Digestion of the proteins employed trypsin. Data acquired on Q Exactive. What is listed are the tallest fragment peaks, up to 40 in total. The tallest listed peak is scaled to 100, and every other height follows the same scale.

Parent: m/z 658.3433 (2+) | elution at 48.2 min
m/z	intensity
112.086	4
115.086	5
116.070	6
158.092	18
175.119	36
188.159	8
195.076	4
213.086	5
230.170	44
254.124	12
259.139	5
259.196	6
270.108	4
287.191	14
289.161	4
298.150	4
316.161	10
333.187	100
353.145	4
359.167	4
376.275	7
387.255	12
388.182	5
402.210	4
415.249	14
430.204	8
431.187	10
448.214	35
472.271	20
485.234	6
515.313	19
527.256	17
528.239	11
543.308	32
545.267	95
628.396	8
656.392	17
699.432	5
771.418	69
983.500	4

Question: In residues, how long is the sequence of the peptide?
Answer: The peptide is 11 residues long.

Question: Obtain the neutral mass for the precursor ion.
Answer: That works out to 1314.672 Da: (m/z − 1.00728) × 2.

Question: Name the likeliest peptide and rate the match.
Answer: [TMT6plex]-GQGALDPN[Deamidated]GTR [99%]

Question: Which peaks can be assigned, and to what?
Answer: 333.19 (y3), 545.27 (y5), 771.42 (b6), 230.17 (cleaved tag), 175.12 (y1), 448.21 (y4), 543.31 (b4), 472.27 (b3), 515.31 (a4), 158.09 (y1-17), 527.26 (y5-18), 656.39 (b5), 415.25 (b2), 287.19 (b1), 387.26 (a2), 528.24 (y5-17), 316.16 (y3-17), 431.19 (y4-17), 430.20 (y4-18), 628.40 (a5), 259.20 (a1), 259.14 (y2-17), 213.09 (int(DP)), 983.50 (b8), 112.09 (imm(R-17)), 270.11 (int(PN[Deamidated]G))

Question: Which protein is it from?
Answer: Chromobox protein homolog 8 (CBX8, Q9HC52), residues 296 to 306.